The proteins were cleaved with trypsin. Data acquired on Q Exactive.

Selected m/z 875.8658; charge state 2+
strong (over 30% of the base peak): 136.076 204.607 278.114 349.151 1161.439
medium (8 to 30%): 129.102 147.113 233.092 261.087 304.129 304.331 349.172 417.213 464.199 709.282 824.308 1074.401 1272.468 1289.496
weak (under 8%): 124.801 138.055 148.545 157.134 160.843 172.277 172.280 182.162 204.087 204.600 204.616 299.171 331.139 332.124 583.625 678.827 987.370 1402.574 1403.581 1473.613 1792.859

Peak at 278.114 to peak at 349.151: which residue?
That is a gap of 71.037, so it matches alanine (A) (residue mass 71.037).

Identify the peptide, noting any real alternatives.
#1 YNALQSSYDNMDSDK (confidence 99%)

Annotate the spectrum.
147.113 y(1) | 349.172 y(3) | 464.199 y(4) | 709.282 y(6) | 824.308 y(7) | 987.370 y(8) | 1074.401 y(9) | 1161.439 y(10) | 1289.496 y(11) | 1473.613 y(13) | 278.114 b(2) | 349.151 b(3) | 129.102 y(1)-H2O | 1272.468 y(11)-NH3 | 261.087 b(2)-NH3 | 331.139 b(3)-H2O | 332.124 b(3)-NH3 | 299.171 int NAL | 136.076 Imm-Y

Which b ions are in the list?
b2 and b3.

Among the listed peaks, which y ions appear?
y1, y3, y4, y6, y7, y8, y9, y10, y11 and y13.

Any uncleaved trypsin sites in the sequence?
None.

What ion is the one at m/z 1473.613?
The identity of the m/z 1473.613 peak is y(13): the last 13 residues (ALQSSYDNMDSDK), charge 1+.